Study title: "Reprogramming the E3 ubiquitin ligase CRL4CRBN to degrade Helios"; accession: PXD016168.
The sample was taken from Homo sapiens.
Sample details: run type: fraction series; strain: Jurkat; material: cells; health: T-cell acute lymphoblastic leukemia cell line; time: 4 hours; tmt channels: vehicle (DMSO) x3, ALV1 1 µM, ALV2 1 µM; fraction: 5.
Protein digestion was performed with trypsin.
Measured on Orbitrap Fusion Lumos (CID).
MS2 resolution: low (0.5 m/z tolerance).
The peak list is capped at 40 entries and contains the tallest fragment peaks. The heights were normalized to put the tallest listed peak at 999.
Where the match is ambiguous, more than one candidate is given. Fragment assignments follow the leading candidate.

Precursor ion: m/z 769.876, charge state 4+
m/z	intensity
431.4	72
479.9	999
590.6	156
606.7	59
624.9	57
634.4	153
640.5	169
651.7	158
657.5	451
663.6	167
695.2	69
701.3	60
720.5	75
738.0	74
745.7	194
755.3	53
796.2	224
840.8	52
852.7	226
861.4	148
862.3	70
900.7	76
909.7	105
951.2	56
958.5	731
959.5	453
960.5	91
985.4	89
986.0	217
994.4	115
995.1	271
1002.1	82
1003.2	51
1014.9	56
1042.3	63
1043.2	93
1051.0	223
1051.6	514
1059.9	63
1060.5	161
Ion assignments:
861.4 → y7
431.4 → y7²⁺
958.5 → y8
479.9 → y8²⁺
796.2 → b12²⁺
852.7 → b13²⁺
909.7 → b14²⁺
590.6 → b9-H3PO4²⁺
1051.0 → b17-H2O²⁺
745.7 → precursor-H3PO4⁴⁺
862.3 → y7 M+1
959.5 → y8 M+1
Suggested sequence: [TMT6plex]-LSYPPHSVS[Phospho]PTDINTSLPPMSSFHR (0.55) / [TMT6plex]-LSYPPHS[Phospho]VSPTDINTSLPPMSSFHR (0.10) / [TMT6plex]-LS[Phospho]YPPHSVSPTDINTSLPPMSSFHR (0.10) / another sequence or form (0.25)